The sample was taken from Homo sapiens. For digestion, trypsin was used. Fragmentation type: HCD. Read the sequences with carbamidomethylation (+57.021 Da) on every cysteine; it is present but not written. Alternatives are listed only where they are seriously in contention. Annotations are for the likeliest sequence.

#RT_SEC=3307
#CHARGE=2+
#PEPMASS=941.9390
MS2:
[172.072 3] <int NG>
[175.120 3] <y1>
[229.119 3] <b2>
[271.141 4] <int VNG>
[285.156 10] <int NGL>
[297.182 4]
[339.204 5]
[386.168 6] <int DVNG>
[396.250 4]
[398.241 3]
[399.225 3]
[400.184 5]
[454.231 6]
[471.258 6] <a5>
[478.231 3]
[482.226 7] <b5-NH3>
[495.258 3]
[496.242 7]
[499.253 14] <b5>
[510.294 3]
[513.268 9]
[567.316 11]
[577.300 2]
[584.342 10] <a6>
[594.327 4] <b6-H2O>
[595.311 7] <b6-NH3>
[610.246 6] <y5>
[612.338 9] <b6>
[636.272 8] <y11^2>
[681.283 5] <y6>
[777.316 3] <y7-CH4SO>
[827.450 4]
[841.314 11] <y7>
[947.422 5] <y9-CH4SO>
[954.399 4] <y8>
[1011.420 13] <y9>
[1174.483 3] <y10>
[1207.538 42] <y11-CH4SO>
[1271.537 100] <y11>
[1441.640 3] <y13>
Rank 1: LDVNGLPYGLCAGCM(ox)AR (99%)
Precursor mass error: +5.2 ppm
Matched intensity: 80%
Bond coverage: 11 of 16
From protein: Zinc finger protein 423 (ZNF423, Q2M1K9)
Protein positions: 1082-1098
Protein's organism: Homo sapiens